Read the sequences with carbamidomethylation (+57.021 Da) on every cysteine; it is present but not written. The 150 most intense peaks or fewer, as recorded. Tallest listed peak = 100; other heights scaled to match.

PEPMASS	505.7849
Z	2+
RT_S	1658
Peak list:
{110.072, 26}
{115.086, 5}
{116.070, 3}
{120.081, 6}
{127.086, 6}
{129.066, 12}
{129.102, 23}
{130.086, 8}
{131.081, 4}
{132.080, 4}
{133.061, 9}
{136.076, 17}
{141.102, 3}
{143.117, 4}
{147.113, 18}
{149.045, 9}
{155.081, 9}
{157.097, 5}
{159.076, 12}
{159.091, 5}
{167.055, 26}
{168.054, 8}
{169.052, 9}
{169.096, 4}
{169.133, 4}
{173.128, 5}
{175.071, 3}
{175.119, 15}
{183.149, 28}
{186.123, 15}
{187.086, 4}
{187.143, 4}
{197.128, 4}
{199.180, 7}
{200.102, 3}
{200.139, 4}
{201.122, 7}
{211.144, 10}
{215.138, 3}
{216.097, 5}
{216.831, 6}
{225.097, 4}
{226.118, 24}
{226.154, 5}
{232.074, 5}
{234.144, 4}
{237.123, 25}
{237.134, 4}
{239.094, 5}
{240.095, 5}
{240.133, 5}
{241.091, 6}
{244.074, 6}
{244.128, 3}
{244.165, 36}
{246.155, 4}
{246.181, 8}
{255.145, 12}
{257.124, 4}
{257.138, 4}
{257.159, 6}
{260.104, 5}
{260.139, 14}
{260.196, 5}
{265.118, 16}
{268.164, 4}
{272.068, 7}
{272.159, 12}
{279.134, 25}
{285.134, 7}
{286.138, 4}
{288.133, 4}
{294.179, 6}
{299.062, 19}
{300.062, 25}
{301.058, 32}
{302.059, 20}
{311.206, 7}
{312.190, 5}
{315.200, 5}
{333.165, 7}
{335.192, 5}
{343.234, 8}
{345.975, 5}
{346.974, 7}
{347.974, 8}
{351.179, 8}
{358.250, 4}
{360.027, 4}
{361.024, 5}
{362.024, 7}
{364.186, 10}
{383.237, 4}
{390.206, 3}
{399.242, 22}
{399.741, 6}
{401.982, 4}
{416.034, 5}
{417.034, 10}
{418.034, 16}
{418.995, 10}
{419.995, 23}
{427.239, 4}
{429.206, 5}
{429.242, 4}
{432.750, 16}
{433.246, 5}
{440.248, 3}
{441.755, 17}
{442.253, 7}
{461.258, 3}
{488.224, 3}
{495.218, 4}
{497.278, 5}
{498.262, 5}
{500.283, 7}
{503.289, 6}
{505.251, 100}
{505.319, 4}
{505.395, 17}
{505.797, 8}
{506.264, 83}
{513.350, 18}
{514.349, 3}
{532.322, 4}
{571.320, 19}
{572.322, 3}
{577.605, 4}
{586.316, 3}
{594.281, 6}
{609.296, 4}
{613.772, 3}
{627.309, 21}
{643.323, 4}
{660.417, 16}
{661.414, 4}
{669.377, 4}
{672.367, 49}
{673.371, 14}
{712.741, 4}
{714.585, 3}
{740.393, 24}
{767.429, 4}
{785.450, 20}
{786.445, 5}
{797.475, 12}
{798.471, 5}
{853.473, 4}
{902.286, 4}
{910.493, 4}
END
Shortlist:
- AGPLTAANAPK (very high)
Mods: none
Elemental formula: C44H75N13O14
Theoretical neutral mass: 1009.5556 Da
Error: -0.4 ppm
Bond coverage: 9 of 10
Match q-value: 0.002
From protein: Ribosome assembly factor mrt4 (A0A0F7SLG1)
Residues: 224-234
Measured neutral mass: 1009.555 Da
Ions assigned: 129.066 b2+, 129.102 y1-H2O+, 130.086 y1-NH3+, 147.113 y1+, 226.118 b3+, 226.154 y2-H2O+, 244.128 int. TAA, 244.165 y2+, 257.124 int. AAN, 268.164 int. GPL, 294.179 int. PLT-H2O, 312.190 int. PLT, 315.200 y3+, 429.242 y4+, 432.750 y9-H2O++, 440.248 b5+, 441.755 y9++, 442.253 y9++ M+1, 461.258 y10-H2O++, 500.283 y5+, 571.320 y6+, 572.322 y6+ M+1, 672.367 y7+, 673.371 y7+ M+1, 785.450 y8+

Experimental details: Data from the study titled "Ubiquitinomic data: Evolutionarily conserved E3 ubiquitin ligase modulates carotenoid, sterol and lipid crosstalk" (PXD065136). Taxon: Phaffia rhodozyma. Experimental condition: strain: CBS 6938; material: cells; time: 12 h culture; extract: K-ε-GG ubiquitin remnant peptide enrichment. Digestion enzyme: trypsin. Note that the data were acquired on Q Exactive HF-X with HCD fragmentation.